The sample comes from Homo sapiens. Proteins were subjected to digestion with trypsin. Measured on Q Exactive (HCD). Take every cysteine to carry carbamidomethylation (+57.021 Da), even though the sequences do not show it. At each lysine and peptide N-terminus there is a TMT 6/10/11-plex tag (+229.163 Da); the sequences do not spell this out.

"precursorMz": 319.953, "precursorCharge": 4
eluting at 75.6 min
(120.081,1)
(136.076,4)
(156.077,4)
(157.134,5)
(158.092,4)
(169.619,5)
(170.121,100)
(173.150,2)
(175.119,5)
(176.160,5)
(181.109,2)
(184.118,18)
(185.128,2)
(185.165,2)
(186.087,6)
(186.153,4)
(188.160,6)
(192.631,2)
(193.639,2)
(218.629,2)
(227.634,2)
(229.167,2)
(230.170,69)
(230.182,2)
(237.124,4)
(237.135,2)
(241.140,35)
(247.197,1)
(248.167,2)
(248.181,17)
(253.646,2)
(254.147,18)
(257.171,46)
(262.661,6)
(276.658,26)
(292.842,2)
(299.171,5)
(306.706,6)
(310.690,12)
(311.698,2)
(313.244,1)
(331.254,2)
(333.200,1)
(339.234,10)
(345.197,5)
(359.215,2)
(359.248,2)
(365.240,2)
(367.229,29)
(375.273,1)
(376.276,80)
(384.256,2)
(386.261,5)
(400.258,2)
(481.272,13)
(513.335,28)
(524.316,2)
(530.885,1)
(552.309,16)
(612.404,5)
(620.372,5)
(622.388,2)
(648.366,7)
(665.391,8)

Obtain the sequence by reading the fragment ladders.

With a charge of 4+, the precursor at m/z 319.953 amounts to 1275.783 Da as a neutral molecule.

y series (read from the C-terminus; start 19.018, water plus a proton):
y1 376.276: +357.258 = K(+229.16)
y2 513.335: +137.059 = H
y3 612.404: +99.069 = V
From the final y ion to the full peptide (MH+): 664.39 = a gap, left open

The b ladder begins at 1.007 (a proton) and is read from the N-terminus:
b1 367.229: +366.222 = H with the terminal +229.16
b2 481.272: +114.043 = N
b3 552.309: +71.037 = A
b4 665.391: +113.082 = L/I
Subtract the last b ion from the whole peptide (MH+, less water): 593.39 = a gap, left open

So the match is HNALVHK, and its mass works out to 1275.782 Da. The steps do not tell L from I, so the letters chosen there are not shown by the ladders.

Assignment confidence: 99%
Labelled peaks:
| m/z | ion |
|---|---|
| 376.276 | y1 |
| 513.335 | y2 |
| 257.171 | y2^2 |
| 612.404 | y3 |
| 306.706 | y3^2 |
| 367.229 | b1 |
| 184.118 | b1^2 |
| 481.272 | b2 |
| 241.140 | b2^2 |
| 552.309 | b3 |
| 276.658 | b3^2 |
| 665.391 | b4 |
| 333.200 | b4^2 |
| 359.248 | y1-NH3 |
| 648.366 | b4-NH3 |
| 339.234 | a1 |
| 524.316 | a3 |
| 157.134 | internal AL-CO |
| 158.092 | internal NA-CO |
| 185.128 | internal AL |
| 186.087 | internal NA |
| 237.135 | internal VH |
| 299.171 | internal NAL |
| 230.170 | intact tag |